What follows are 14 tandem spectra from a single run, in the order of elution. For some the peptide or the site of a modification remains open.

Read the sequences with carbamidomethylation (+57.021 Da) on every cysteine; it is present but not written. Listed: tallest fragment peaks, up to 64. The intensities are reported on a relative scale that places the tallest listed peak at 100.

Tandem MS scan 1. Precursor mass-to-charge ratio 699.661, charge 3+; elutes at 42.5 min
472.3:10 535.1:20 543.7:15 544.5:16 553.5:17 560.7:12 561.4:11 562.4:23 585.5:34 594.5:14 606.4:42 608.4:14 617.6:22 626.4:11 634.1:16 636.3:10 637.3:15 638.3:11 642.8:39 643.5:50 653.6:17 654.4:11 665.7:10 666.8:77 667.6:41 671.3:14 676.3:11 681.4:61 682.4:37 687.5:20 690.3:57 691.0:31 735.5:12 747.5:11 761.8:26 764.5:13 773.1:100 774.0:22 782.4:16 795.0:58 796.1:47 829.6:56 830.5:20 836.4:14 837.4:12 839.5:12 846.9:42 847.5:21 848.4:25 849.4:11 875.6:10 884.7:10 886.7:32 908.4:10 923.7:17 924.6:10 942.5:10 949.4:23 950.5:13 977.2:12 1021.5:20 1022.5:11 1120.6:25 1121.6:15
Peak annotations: 608.4 y6; 764.5 y8 +GV; 908.4 y10 +GS; 848.4 y19++; 977.2 y22++ +DAA; 671.3 b8; 942.5 b11 +EAA; 594.5 b14++ +ASS; 666.8 b16++ +GS; 782.4 b9-H2O; 585.5 b14-H2O++
Top candidate: AADAAEAAEAAASSGSGVSMAATK as its M+2 isotope
Estimated confidence: leaning

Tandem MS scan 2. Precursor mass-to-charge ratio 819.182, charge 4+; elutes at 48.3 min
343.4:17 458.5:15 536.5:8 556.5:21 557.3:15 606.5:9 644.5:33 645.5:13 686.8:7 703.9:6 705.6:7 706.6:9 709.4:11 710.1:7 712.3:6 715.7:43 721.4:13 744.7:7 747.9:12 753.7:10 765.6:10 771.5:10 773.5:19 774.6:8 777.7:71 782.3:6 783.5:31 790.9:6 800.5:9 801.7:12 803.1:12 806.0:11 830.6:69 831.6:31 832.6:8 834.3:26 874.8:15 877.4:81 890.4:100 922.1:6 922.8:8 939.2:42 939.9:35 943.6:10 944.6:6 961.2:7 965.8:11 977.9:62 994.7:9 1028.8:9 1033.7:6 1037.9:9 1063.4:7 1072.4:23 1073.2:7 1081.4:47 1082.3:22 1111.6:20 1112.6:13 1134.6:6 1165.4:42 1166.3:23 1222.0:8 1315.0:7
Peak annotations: 343.4 y3 +PAR; 458.5 y4 +D; 644.5 y5 +W; 773.5 y6 +E; 830.6 y7 +G; 943.6 y8 +L; 1111.6 y10 +PA; 556.5 y10++; 715.7 y14++; 922.1 b16++; 965.8 b17++ +S; 1037.9 b19++ +GS; 1081.4 b20++ +S; 721.4 b20+++; 753.7 b21+++ +P; 1165.4 b22++ +A; 1315.0 b25++ +LGE; 939.2 b26+++ +W; 1028.8 b19-H2O++; 1072.4 b20-H2O++; 645.5 y5 13C; 774.6 y6 13C; 831.6 y7 13C; 944.6 y8 13C; 1112.6 y10 13C
Top candidate: FIVPHHVTKPGQQLFLSGSSPALGEWDPAR as its M+2 isotope
Estimated confidence: fairly confident
Order not shown by the fragments: F1-L16, G18-S19, P28-R30

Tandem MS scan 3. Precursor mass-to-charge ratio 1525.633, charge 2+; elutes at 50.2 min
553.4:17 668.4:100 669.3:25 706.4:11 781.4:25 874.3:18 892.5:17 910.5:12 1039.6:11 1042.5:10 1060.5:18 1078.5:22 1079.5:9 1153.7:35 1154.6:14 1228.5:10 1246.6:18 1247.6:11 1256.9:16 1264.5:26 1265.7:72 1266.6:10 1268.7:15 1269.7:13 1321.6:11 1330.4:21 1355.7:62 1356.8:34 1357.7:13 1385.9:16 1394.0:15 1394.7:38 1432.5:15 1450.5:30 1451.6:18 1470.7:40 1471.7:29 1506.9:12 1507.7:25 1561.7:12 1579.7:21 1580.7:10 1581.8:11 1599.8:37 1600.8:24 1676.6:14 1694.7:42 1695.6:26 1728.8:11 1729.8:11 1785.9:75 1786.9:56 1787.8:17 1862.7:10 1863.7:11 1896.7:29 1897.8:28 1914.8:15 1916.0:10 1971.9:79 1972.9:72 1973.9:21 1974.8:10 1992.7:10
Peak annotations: 668.4 y6; 781.4 y7 +L; 910.5 y8 +E; 1039.6 y9 +E; 1153.7 y10 +N; 1268.7 y11 +D; 1355.7 y12 +S; 1470.7 y13 +D; 1599.8 y14 +E; 1728.8 y15 +E; 1785.9 y16 +G; 1914.8 y17 +E; 1971.9 y18 +G; 1265.7 y24++; 1330.4 y25++ +E; 706.4 b7; 892.5 b9 +GE; 1078.5 b11 +GE; 1264.5 b13 +GE; 1321.6 b14 +G; 1450.5 b15 +E; 1579.7 b16 +E; 1694.7 b17 +D; 1896.7 b19 +SD; 553.4 y5-H2O; 1581.8 y14-H2O; 874.3 b9-H2O; 1060.5 b11-H2O; 1246.6 b13-H2O; 1432.5 b15-H2O; 1561.7 b16-H2O; 1676.6 b17-H2O; 1992.7 b20-H2O; 669.3 y6 13C; 1154.6 y10 13C; 1247.6 b13-H2O 13C; 1269.7 y11 13C; 1356.8 y12 13C; 1451.6 b15 13C; 1471.7 y13 13C; 1580.7 b16 13C; 1600.8 y14 13C; 1695.6 b17 13C; 1729.8 y15 13C; 1786.9 y16 13C; 1897.8 b19 13C; 1916.0 y17 13C; 1972.9 y18 13C
Top candidate: FDGAEGEGEGEGEGEEDSDNEELPDLVKP as its M+1 isotope
Estimated confidence: confident
Order not shown by the fragments: F1-A4, G6-E7, G8-E9, G10-E11, P24-P29

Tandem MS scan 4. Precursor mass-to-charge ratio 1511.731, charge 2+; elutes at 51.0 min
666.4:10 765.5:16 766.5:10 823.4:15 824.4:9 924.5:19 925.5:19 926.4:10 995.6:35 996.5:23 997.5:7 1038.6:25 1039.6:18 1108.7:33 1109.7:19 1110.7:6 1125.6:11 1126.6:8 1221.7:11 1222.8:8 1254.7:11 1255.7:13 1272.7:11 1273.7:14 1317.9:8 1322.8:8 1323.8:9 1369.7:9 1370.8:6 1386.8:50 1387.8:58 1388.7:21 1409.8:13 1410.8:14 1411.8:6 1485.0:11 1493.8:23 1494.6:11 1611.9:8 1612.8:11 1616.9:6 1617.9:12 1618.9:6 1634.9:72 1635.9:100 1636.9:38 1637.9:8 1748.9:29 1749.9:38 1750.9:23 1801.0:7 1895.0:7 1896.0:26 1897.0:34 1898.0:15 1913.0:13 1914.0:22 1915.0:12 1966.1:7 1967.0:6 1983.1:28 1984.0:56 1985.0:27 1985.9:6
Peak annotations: 766.5 y7; 823.4 y8 +G; 924.5 y9 +T; 995.6 y10 +A; 1108.7 y11 +I; 1221.7 y12 +I; 1322.8 y13 +T; 1409.8 y14 +S; 1634.9 y16 +PQ; 1748.9 y17 +N; 1896.0 y18 +F; 1983.1 y19 +S; 666.4 b6; 765.5 b7 +V; 925.5 b8 +C; 1038.6 b9 +L; 1125.6 b10 +S; 1272.7 b11 +F; 1386.8 b12 +N; 1611.9 b14 +PQ; 1913.0 b17 +STI; 1616.9 y16-H2O; 1617.9 y16-NH3; 1966.1 y19-NH3; 1254.7 b11-H2O; 1255.7 b11-NH3; 1369.7 b12-NH3; 1895.0 b17-H2O; 824.4 y8 13C; 926.4 b8 13C; 996.5 y10 13C; 1039.6 b9 13C; 1109.7 y11 13C; 1126.6 b10 13C; 1222.8 y12 13C; 1370.8 b12-NH3 13C; 1410.8 y14 13C; 1618.9 y16-NH3 13C; 1749.9 y17 13C; 1897.0 y18 13C; 1967.0 y19-NH3 13C
Top candidate: GHQTEIVCLSFNPQSTIIATGSMDNTAK as its M+2 isotope
Estimated confidence: fairly confident
Runners-up: GHQTEIVCLSFN[Deamidated]PQSTIIATGSMDNTAK as its M+1 isotope [doubtful]
Order not shown by the fragments: G1-I6, P13-Q14, S22-K28

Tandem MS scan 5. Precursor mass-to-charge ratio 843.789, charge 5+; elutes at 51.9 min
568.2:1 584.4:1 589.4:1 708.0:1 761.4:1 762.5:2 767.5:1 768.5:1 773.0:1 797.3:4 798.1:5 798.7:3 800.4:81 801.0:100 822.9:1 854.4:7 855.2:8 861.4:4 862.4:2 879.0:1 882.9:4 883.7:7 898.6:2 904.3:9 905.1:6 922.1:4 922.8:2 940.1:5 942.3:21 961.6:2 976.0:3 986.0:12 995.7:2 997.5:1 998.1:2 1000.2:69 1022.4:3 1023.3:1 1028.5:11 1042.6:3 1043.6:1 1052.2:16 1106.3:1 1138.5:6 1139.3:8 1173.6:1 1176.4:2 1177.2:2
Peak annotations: 855.2 y22-H2O+++ or y22-NH3+++
Top candidate: SMPGSAGVNPYAQMIEDADGLDKVEHLQDHPNEDLYEK as its M+2 isotope
Estimated confidence: tentative

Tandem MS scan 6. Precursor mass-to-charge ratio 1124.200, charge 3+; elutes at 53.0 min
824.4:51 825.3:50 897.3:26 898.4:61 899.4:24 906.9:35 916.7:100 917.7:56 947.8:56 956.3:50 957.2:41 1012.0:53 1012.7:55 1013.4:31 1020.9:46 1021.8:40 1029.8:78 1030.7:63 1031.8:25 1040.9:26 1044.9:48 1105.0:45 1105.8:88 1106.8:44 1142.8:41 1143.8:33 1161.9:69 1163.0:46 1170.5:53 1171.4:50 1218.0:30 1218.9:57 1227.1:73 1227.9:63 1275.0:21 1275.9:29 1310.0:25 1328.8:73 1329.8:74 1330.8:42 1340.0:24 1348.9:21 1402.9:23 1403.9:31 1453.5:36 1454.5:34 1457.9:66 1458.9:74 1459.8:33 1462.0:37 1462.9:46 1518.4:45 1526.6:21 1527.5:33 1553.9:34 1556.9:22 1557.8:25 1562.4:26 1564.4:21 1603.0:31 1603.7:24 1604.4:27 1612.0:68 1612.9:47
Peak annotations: 916.7 y8; 1029.8 y9 +L; 1142.8 y10 +L; 1328.8 y12 +GE; 1457.9 y13 +E; 1556.9 y14 +V; 906.9 b17++; 1227.1 b23++; 1348.9 b25++ +NE; 1526.6 b28++ +QVE; 1562.4 b29++ +A; 1612.0 b30++ +V; 1340.0 b25-H2O++; 917.7 y8 13C; 1030.7 y9 13C; 1143.8 y10 13C; 1329.8 y12 13C; 1458.9 y13 13C; 1557.8 y14 13C
Top candidate: Q[Deamidated]LHSVADEHGDASMADFVEGELLNEQVEAVK as its M+2 isotope
Estimated confidence: leaning
Runners-up: QLHSVADEHGDASMADFVEGELLNEQVEAVK as its M+3 isotope [doubtful]

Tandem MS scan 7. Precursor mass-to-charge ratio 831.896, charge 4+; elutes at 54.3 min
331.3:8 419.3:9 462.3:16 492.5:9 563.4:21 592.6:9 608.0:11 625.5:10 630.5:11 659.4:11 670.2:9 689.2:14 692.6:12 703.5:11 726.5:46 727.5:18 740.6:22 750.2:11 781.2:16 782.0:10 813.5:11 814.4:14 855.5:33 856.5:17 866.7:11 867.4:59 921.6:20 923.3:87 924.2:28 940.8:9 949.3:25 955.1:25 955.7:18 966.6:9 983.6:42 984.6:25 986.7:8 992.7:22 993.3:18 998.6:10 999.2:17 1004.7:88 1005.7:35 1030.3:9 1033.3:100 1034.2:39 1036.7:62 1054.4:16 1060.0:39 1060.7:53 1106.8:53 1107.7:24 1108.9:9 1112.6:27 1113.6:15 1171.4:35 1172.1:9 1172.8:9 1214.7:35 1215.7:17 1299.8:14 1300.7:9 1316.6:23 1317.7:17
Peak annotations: 331.3 y3 +LAK; 462.3 y4 +M; 563.4 y5 +T; 726.5 y6 +Y; 983.6 y8 +QE; 1112.6 y9 +E; 630.5 y10++ +F; 1316.6 y11 +G; 625.5 b5; 592.6 b10++; 692.6 b12++ +AE; 750.2 b13++ +D; 923.3 b15++ +CW; 1004.7 b16++ +Y; 1033.3 b17++ +G; 1106.8 b18++ +F; 1299.8 b21++ +EQE; 1060.0 b26+++; 492.5 b8++ or y8++; 740.6 b6 or y12++; 855.5 y7 or b7; 966.6 b8-NH3 or y8-NH3; 1171.4 b19++ or y19++; 727.5 y6 13C; 984.6 y8 13C; 1113.6 y9 13C; 1317.7 y11 13C
Top candidate: LREIIDDKVTAEDCWYGFEQEYTMLAK as its M+1 isotope
Estimated confidence: fairly confident
Order not shown by the fragments: L1-I5, D6-T10, A11-E12, C14-W15, Q20-E21, L25-A26

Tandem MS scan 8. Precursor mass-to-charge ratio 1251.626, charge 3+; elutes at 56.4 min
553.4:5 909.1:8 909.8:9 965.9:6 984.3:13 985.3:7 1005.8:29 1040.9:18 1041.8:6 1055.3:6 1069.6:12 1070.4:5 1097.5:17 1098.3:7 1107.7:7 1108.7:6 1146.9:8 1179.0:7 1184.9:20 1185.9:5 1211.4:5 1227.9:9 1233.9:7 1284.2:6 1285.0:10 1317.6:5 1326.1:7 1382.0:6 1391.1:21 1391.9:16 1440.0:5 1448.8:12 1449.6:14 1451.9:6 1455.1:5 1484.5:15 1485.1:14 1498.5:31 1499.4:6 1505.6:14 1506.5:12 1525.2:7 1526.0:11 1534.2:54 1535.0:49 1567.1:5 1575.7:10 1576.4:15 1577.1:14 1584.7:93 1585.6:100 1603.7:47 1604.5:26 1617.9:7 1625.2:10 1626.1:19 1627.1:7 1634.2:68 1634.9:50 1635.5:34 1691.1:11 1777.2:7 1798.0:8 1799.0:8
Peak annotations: 1107.7 y9; 1451.9 y12 +ACL; 1635.5 y14 +AL; 984.3 y17++ +N[Deamidated]CG; 1040.9 y18++ +I; 1097.5 y19++ +I; 1146.9 y20++ +V; 1211.4 y21++ +Q; 1391.1 y24++ +MQT; 1534.2 y27++ +GND; 1584.7 y28++ +T; 1634.2 y29++ +V; 1691.1 y30++ +I; 1184.9 y32+++ +GN; 1617.9 y14-H2O; 1575.7 y28-H2O++; 1625.2 y29-H2O++; 1448.8 y25++ or b27++; 1505.6 b28++ or y26++; 1108.7 y9 13C
Top candidate: TVGNIVTGNDMQTQVIIN[Deamidated]CGALACLHNLLMTNHK as its M+1 isotope
Estimated confidence: doubtful
Runners-up: TVGNIVTGNDMQTQVIINCGALACLHN[Deamidated]LLMTNHK as its M+1 isotope [doubtful]; TVGNIVTGNDMQTQVIINCGALACLHNLLMTN[Deamidated]HK as its M+1 isotope [doubtful]

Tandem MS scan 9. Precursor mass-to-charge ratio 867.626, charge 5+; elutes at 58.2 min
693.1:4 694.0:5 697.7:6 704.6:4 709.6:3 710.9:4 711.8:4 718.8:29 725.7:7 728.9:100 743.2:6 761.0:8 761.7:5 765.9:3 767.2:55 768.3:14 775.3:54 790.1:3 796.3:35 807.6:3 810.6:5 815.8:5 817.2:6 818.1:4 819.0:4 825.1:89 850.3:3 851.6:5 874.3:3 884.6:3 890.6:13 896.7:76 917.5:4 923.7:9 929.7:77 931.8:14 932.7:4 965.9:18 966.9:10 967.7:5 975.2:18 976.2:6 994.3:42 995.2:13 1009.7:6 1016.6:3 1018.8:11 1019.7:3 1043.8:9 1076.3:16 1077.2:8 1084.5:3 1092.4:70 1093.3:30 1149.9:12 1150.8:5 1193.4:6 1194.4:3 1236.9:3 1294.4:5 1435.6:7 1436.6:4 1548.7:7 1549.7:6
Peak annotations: 1016.6 y8; 994.3 y17++; 1043.8 y18++ +V; 1092.4 y19++ +P; 1149.9 y20++ +D; 1435.6 b12; 1548.7 b13 +I; 775.3 b13++; 931.8 b16++ +VVD; 975.2 b17++ +S; 1018.8 b18++ +S; 1076.3 b19++ +D; 767.2 y20+++ or y12++; 965.9 y16++ or b17-H2O++; 1436.6 b12 13C; 1549.7 b13 13C
Top candidate: YVEDSPEHSYDLIVVDSSDPVGPAEVLFEKPFFEALHR as its M+1 isotope
Estimated confidence: fairly confident
Order not shown by the fragments: Y1-L12, V14-D16, G22-K30, P31-R38

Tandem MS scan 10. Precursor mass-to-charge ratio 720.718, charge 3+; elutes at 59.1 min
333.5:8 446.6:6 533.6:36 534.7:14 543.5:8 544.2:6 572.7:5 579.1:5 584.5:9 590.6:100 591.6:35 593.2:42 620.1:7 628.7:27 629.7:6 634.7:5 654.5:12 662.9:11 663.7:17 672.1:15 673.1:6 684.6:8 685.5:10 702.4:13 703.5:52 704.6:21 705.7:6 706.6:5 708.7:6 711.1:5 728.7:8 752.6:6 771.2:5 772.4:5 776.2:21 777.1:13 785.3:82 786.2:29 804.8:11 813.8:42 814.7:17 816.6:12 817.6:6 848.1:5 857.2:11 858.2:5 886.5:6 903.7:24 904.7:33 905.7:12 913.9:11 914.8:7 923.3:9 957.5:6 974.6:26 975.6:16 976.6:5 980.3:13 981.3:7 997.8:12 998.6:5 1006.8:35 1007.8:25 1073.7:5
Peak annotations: 333.5 y2 +WK; 533.6 y4 +SI; 590.6 y5 +G; 703.5 y6 +L; 816.6 y7 +L; 903.7 y8 +S; 974.6 y9 +A; 1073.7 y10 +V; 702.4 y13++ +MAQ; 923.3 y17++; 980.3 y18++ +N; 654.5 b6; 886.5 b8 +TM; 957.5 b9 +A; 543.5 b10++ +Q; 593.2 b11++ +V; 672.1 b13++ +AS; 728.7 b14++ +L; 785.3 b15++ +L; 813.8 b16++ +G; 857.2 b17++ +S; 913.9 b18++ +I; 1006.8 b19++ +W; 685.5 y6-H2O; 776.2 b15-H2O++; 904.7 b18-H2O++; 997.8 b19-H2O++; 534.7 y4 13C; 591.6 y5 13C; 704.6 y6 13C; 817.6 y7 13C; 975.6 y9 13C
Top candidate: AQNPDKTMAQVASLLGSIWK as its M+2 isotope
Estimated confidence: fairly confident
Order not shown by the fragments: A1-Q2, P4-K6

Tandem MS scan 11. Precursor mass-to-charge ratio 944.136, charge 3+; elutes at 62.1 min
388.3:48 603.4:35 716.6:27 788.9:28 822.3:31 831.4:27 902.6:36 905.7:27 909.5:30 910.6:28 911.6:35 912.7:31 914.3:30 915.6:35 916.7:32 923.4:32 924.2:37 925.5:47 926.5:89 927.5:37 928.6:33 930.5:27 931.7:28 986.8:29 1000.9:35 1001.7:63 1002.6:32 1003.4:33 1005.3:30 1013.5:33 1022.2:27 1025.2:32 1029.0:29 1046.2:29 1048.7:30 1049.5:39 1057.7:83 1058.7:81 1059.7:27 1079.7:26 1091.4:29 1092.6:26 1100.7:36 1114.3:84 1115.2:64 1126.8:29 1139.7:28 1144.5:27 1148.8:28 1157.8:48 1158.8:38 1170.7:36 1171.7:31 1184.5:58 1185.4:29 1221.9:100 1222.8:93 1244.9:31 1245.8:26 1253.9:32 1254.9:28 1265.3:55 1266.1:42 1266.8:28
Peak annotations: 388.3 y4; 603.4 y7 +SAG; 716.6 y8 +L; 1013.5 y11 +ALL; 1253.9 y25++; 911.6 b7; 1170.7 b9 +CV; 1057.7 b19++; 1114.3 b20++ +L; 1157.8 b21++ +S; 1221.9 b23++ +AG; 1265.3 b24++ +S; 1139.7 y23-H2O++; 1148.8 y23++ or b21-H2O++; 1171.7 b9 13C
Top candidate: YCPIYTLCVGNAFGEAALLLSAGSPGK as its M+1 isotope
Estimated confidence: fairly confident
Order not shown by the fragments: Y1-C2, P3-L7, C8-V9, G10-A16, A17-L19, A22-G23, P25-K27

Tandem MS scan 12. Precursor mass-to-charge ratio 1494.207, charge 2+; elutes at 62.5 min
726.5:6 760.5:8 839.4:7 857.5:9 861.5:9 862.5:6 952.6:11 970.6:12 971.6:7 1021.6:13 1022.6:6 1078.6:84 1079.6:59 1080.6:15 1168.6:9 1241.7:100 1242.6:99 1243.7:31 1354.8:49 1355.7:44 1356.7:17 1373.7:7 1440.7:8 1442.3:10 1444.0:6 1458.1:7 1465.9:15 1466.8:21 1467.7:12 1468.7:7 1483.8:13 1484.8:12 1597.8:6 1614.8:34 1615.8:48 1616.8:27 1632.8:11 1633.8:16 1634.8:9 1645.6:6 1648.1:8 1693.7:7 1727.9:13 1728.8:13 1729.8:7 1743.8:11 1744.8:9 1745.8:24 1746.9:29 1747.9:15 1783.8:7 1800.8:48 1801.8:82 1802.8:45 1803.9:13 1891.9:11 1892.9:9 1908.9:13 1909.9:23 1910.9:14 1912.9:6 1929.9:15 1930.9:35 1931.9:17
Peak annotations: 760.5 y6; 861.5 y7 +T; 1021.6 y8 +C; 1078.6 y9 +G; 1241.7 y10 +Y; 1354.8 y11 +I; 1483.8 y12 +E; 1614.8 y13 +M; 1743.8 y14 +E; 1800.8 y15 +G; 1929.9 y16 +E; 857.5 b8; 970.6 b9 +L; 1632.8 b15; 1745.8 b16 +I; 1908.9 b17 +Y; 1466.8 y12-NH3; 1597.8 y13-NH3; 1783.8 y15-NH3; 1912.9 y16-NH3; 726.5 b7-H2O; 839.4 b8-H2O; 952.6 b9-H2O; 1168.6 b11-H2O; 1727.9 b16-H2O; 862.5 y7 13C; 971.6 b9 13C; 1022.6 y8 13C; 1079.6 y9 13C; 1355.7 y11 13C; 1467.7 y12-NH3 13C; 1728.8 b16-H2O 13C; 1744.8 y14 13C; 1746.9 b16 13C
Top candidate: LTDLADDLLSEGEMEIYGCTTEELIR as its M+1 isotope
Estimated confidence: confident
Order not shown by the fragments: L1-L8, T21-R26

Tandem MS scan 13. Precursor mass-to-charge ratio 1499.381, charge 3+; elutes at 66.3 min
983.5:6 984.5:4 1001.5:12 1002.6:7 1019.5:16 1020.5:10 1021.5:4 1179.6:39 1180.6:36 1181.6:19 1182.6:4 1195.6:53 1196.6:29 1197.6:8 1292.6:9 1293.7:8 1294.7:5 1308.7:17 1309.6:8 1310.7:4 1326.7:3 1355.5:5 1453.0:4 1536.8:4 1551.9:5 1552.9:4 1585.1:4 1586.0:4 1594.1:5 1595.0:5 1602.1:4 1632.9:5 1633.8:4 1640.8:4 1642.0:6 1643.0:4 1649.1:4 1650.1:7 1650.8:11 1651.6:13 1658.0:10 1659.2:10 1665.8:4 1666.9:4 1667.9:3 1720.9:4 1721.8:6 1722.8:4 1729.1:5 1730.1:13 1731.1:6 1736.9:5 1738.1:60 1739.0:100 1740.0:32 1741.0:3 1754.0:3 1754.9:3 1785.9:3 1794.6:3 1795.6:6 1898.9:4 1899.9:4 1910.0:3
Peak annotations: 1195.6 y10; 1308.7 y11 +I; 1551.9 y13 +GW; 1665.8 y14 +N; 1736.9 y15 +A; 1738.1 y31++; 1019.5 b8; 1326.7 b11 +PPL; 1658.0 b14 +SDE; 1785.9 b15 +Q; 1898.9 b16 +I; 1001.5 b8-H2O; 1002.6 b8-H2O 13C; 1020.5 b8 13C; 1196.6 y10 13C; 1309.6 y11 13C; 1552.9 y13 13C; 1659.2 b14 13C; 1666.9 y14 13C
Top candidate: MFETFSYLPPLSDEQIAAQVDYIVANGWIPCLEFAESDK as its M+2 isotope
Estimated confidence: leaning
Runners-up: MFETFSYLPPLSDEQIAAQVDYIVAN[Deamidated]GWIPCLEFAESDK as its M+1 isotope [doubtful]

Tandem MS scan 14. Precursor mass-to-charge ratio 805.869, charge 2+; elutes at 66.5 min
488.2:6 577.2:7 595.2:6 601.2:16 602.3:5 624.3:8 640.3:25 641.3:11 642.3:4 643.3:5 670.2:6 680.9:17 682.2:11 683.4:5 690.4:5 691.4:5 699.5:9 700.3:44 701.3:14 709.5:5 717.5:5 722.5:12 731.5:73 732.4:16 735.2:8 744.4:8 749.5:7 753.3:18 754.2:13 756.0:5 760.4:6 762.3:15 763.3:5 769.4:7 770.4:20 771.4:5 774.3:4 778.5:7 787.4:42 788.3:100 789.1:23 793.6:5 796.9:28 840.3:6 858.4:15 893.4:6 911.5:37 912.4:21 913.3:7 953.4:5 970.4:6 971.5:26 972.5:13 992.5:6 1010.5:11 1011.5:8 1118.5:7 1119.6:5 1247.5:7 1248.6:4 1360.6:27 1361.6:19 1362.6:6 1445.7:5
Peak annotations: 640.3 y5; 753.3 y6 +I; 911.5 y8 +SA; 1010.5 y9 +V; 488.2 b5; 601.2 b6 +I; 700.3 b7 +V; 787.4 b8 +S; 858.4 b9 +A; 971.5 b10 +I; 1118.5 b11 +M[Oxidation]; 1247.5 b12 +E; 1360.6 b13 +L; 893.4 y8-H2O; 992.5 y9-H2O; 683.4 b7-NH3; 769.4 b8-H2O; 770.4 b8-NH3; 840.3 b9-H2O; 953.4 b10-H2O; 796.9 p-H2O++; 602.3 b6 13C; 641.3 y5 13C; 701.3 b7 13C; 771.4 b8-NH3 13C; 912.4 y8 13C; 972.5 b10 13C; 1011.5 y9 13C; 1119.6 b11 13C; 1248.6 b12 13C; 1361.6 b13 13C
Top candidate: N[Deamidated]AEGDIVSAIM[Oxidation]ELTM
Estimated confidence: fairly confident
Order not shown by the fragments: N1-D5, T14-M15

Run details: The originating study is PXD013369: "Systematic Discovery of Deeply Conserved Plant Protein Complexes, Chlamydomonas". The sample originates from Chlamydomonas reinhardtii. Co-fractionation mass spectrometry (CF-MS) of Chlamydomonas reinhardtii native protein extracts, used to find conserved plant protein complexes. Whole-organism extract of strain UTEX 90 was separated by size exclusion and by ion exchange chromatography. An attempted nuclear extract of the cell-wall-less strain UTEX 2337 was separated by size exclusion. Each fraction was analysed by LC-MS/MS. Peptides were generated by digestion with trypsin. Precursor fragmentation: CID. Fragment m/z values are accurate only to about 0.5.